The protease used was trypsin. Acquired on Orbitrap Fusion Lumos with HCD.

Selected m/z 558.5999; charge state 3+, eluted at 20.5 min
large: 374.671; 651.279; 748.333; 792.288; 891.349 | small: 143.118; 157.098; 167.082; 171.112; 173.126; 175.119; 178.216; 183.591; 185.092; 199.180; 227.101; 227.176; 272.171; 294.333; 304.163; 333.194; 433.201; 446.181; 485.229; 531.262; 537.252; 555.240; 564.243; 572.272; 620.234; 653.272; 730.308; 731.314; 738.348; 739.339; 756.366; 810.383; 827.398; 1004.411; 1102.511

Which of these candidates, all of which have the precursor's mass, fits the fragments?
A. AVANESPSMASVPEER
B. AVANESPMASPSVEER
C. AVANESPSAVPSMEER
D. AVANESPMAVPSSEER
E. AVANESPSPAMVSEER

Candidate C, AVANESPSAVPSMEER.

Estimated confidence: confident
Peaks accounted for: {"175.119": "y1", "304.163": "y2", "433.201": "y3", "564.243": "y4", "651.279": "y5", "748.333": "y6", "374.671": "y6^2+", "1102.511": "y10", "171.112": "b2", "485.229": "b5", "572.272": "b6", "756.366": "b8", "827.398": "b9", "730.308": "y6-H2O", "731.314": "y6-NH3", "555.240": "b6-NH3", "738.348": "b8-H2O", "739.339": "b8-NH3", "143.118": "a2", "157.098": "SP-CO internal", "167.082": "SP-H2O internal", "185.092": "SP internal"}